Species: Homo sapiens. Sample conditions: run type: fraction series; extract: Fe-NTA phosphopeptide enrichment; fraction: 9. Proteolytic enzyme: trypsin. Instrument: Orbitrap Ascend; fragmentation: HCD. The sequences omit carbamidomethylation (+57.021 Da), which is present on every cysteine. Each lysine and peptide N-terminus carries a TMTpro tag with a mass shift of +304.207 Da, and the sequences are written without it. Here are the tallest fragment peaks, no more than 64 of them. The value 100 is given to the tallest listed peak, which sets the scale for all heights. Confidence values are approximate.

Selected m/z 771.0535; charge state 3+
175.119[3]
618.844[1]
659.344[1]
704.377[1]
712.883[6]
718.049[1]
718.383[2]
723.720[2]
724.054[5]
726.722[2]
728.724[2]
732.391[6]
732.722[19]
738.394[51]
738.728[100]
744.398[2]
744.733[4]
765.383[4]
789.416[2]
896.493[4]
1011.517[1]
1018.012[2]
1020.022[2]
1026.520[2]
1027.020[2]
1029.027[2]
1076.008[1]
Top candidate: S[+79.9663]GSRDSTPSRPAQQPLSR (confidence 30%) or SGS[+79.9663]RDSTPSRPAQQPLSR (confidence 25%)
Precursor neutral mass: 2310.139 Da
Fragment ions, assuming the first:
mz,ion
738.728,precursor-98^3+i
738.394,precursor-98^3
712.883,y13^2
896.493,y8
765.383,precursor-17^3
175.119,y1
789.416,b5-98
1020.022,b17-98^2
659.344,b10-98^2
618.844,y11^2
704.377,y13-17^2